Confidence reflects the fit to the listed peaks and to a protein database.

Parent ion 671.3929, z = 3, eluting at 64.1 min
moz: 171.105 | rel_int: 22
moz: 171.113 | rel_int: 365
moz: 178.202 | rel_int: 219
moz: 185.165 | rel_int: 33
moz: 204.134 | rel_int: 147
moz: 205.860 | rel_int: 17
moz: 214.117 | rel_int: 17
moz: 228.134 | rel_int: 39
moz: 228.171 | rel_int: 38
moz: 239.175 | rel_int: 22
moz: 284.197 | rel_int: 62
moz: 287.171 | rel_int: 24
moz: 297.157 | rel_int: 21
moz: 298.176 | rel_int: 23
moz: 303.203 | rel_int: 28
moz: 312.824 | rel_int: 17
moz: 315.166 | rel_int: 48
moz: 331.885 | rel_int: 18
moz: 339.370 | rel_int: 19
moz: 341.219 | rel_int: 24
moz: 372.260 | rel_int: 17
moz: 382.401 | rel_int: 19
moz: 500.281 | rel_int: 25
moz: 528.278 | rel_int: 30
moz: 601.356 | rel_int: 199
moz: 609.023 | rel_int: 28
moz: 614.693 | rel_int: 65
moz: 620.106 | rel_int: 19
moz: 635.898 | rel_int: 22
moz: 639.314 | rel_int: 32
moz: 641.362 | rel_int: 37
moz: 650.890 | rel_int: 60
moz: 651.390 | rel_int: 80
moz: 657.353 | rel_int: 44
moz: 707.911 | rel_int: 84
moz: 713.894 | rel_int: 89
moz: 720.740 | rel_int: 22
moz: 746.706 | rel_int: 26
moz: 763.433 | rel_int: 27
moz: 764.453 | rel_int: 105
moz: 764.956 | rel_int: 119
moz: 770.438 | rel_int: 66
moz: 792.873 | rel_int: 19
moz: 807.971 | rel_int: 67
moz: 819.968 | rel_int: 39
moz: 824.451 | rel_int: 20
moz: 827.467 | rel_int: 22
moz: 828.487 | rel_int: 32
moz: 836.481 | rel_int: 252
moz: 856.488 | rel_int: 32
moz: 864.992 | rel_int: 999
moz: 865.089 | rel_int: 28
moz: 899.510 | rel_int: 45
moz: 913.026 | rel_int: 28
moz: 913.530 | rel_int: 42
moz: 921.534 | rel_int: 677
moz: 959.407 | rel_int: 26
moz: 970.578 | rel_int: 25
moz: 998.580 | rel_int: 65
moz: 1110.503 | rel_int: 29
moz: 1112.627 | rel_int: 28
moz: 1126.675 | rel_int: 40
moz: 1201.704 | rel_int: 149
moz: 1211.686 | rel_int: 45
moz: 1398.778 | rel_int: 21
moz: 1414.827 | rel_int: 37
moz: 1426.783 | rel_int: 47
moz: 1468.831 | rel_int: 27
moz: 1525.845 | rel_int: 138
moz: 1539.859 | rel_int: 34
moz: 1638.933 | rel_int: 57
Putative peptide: AVLGGSLNVPFRLGSGALVKG
Match confidence: 99%
Formula: C91H154N26O25; Monoisotopic mass: 2011.1578 Da; Precursor mass error: -0.5 ppm; Matched intensity: 73%; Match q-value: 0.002; Protein match: GST N-terminal domain-containing protein (LOC112280458, A0A2K1KUA5); Taxon: Physcomitrium patens; Neutral mass: 2011.157 Da; Residues the ladder does not order: A1-V2, P10-R12, L13-S15, A17-L18, K20-G21
Peaks accounted for:
y18^2 864.992
y19^2 921.534
b2 171.113
y17^2 836.481
y12^2 601.356
y12 1201.704
y2 204.134
b16 1525.845
y15^2+i 764.956
y15^2 764.453
y14^2 707.911
y13^2+i 651.390
y16^2 807.971
y19^3 614.693
b3 284.197
y13^2 650.890
internal SLN 315.166
b12 1211.686
y19-NH3^2+i 913.530
internal LN 228.134
internal VK 228.171
y14 1414.827
y19-NH3^2 913.026
y3 303.203
b16^2 763.433
b15 1468.831
b4 341.219
internal SLN-H2O 297.157
internal NV 214.117

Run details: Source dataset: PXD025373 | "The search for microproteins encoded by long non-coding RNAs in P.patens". Sample organism: Physcomitrium patens. Note that the peptides were measured with no protease digestion. Mass spectrometer: Q Exactive HF. Fragmentation method: HCD.